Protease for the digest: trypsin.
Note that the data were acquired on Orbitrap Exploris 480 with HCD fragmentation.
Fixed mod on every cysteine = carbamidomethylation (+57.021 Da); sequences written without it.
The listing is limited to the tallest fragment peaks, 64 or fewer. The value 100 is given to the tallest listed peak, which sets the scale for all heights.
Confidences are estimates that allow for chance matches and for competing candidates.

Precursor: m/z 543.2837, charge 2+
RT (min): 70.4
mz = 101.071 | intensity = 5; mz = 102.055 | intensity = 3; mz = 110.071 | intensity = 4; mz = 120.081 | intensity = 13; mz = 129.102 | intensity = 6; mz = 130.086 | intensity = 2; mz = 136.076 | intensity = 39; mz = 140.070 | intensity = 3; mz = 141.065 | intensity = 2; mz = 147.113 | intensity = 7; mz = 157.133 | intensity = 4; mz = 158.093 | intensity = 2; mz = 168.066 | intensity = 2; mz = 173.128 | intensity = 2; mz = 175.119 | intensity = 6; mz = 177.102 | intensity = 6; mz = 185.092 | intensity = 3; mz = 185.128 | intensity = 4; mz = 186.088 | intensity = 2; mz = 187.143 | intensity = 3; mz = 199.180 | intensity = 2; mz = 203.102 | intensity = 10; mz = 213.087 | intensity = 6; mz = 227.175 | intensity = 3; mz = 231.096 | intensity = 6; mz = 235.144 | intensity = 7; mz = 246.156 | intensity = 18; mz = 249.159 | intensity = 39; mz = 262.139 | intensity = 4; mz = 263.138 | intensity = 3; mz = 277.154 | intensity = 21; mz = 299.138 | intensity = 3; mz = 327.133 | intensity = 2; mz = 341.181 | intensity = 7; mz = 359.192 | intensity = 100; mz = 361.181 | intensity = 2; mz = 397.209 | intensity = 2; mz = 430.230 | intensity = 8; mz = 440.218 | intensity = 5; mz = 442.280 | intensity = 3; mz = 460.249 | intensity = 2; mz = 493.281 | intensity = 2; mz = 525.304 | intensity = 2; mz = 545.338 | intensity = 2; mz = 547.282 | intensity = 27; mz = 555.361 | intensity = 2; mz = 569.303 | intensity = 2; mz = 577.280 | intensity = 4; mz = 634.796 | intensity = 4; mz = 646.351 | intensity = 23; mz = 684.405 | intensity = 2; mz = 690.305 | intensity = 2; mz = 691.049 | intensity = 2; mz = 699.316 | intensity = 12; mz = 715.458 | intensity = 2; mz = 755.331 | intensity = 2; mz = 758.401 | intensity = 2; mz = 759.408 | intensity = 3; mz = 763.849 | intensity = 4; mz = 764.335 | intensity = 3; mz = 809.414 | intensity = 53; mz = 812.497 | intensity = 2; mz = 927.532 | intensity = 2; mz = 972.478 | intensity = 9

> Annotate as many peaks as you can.
809.414 y7, 136.076 imm Y, 249.159 a2, 547.282 y5, 646.351 y6, 277.154 b2, 246.156 y2, 972.478 y8, 235.144 int. YV-CO, 175.119 y1, 440.218 b3, 263.138 int. YV, 299.138 int. YY-CO, 460.249 y4, 327.133 int. YY, 361.181 y3, 158.093 y1-NH3

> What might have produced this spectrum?
LYYVSVDAR
Estimated confidence: 0.99
Runners-up: nothing close

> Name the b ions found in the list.
b2 and b3.